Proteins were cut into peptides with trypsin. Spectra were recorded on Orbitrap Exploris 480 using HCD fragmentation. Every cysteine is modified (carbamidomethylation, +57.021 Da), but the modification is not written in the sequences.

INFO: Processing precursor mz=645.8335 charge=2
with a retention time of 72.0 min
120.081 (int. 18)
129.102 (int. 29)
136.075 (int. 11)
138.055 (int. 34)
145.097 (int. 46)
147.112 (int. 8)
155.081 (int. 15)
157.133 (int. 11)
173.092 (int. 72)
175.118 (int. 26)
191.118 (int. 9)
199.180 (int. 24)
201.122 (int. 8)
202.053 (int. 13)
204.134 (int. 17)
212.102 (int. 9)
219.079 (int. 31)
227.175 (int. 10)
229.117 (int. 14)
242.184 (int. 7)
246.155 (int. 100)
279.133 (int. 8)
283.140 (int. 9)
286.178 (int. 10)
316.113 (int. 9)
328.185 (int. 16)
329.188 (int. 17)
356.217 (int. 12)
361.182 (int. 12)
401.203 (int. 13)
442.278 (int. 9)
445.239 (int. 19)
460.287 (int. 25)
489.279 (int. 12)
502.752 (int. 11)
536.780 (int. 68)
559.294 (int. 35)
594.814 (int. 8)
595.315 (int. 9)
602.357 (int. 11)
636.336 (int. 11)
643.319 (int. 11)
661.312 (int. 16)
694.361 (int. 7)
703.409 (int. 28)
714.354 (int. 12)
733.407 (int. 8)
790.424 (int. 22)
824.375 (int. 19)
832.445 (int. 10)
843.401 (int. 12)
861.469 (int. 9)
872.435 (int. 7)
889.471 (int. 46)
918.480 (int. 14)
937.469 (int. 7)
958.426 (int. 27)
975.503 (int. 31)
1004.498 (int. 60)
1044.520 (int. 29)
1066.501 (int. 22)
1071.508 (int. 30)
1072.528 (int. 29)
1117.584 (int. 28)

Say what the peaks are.
120.081 is immonium F, 175.118 is y1, 191.118 is a2, 536.780 is y11++, 733.407 is y6, 790.424 is y7, 861.469 is y8, 918.480 is y9, 975.503 is y10

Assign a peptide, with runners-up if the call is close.
FAPGGAGTINMVR
How sure: 0.99

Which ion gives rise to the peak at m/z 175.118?
m/z 175.118, ion y1, the last residue (R), charge 1+.